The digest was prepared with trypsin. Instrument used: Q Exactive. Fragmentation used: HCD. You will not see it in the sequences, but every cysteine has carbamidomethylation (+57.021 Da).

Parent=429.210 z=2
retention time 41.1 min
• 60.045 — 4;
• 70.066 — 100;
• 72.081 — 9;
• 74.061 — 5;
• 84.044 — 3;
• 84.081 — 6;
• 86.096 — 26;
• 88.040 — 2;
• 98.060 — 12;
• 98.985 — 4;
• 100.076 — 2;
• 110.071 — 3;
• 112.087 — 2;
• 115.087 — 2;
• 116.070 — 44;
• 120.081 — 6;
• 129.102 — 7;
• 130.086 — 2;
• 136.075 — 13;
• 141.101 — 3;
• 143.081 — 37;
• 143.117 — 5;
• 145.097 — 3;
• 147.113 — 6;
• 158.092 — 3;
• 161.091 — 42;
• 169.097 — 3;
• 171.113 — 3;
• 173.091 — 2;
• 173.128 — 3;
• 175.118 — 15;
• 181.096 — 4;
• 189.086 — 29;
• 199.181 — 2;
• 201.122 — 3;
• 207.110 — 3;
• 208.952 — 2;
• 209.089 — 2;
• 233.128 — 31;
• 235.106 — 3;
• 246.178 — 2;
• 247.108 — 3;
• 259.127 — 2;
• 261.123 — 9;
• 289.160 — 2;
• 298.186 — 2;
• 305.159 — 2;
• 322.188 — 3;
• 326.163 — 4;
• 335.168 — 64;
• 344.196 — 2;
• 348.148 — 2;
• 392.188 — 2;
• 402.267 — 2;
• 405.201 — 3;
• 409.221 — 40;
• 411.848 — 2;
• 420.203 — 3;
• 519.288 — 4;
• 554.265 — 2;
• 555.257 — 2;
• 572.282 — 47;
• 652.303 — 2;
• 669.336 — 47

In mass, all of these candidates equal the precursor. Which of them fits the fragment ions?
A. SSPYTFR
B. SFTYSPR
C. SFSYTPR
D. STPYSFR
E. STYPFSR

D, that is, STPYSFR. How many b and y ions match? 2 for A, 2 for B, 2 for C, 7 for D and 5 for E.

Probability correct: 99%
Interpreted peaks:
| m/z | ion |
|---|---|
| 60.045 | a1 |
| 70.066 | immonium P |
| 74.061 | immonium T |
| 112.087 | immonium R-17 |
| 120.081 | immonium F |
| 136.075 | immonium Y |
| 158.092 | y1-17 |
| 161.091 | a2 |
| 175.118 | y1 |
| 189.086 | b2 |
| 233.128 | int(PY-28) |
| 235.106 | int(SF) |
| 261.123 | int(PY) |
| 305.159 | y2-17 |
| 322.188 | y2 |
| 326.163 | y5-18^2 |
| 335.168 | y5^2 |
| 392.188 | y3-17 |
| 409.221 | y3 |
| 420.203 | prec-18^2 |
| 554.265 | y4-18 |
| 555.257 | y4-17 |
| 572.282 | y4 |
| 652.303 | y5-17 |
| 669.336 | y5 |